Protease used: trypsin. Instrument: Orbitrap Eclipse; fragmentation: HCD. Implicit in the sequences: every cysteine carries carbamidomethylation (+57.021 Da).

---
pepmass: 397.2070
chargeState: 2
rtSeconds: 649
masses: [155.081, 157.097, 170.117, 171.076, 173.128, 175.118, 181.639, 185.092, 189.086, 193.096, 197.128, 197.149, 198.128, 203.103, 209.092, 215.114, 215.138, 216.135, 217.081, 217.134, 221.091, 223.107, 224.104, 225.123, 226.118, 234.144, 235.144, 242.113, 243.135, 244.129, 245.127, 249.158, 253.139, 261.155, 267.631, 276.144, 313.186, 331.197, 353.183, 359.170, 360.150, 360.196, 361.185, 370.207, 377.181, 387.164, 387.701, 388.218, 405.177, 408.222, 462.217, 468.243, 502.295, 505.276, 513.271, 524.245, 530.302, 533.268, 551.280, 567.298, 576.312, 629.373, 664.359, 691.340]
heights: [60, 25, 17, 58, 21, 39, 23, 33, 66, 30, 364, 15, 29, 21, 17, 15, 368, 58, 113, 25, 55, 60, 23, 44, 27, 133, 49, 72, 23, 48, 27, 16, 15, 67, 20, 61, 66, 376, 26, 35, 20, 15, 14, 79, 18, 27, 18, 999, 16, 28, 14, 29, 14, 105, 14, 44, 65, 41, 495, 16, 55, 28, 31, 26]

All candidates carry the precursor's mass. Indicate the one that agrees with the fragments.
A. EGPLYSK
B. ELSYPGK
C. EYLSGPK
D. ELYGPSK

D fits best. The b and y ion matches total 2 for A, 4 for B, 2 for C and 7 for D.

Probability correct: 0.99
Fragment matches:
ion	m/z
GP internal	155.081
PS-CO internal	157.097
PS internal	185.092
YG-CO internal	193.096
a2	215.138
y2-H2O	216.135
YG internal	221.091
GPS-H2O internal	224.104
b2-H2O	225.123
y2	234.144
GPS internal	242.113
b2	243.135
y5-NH3++	267.631
y5++	276.144
y3-H2O	313.186
y3	331.197
y4-H2O	370.207
y4	388.218
YGPS internal	405.177
y5-H2O	533.268
y5	551.280
y6	664.359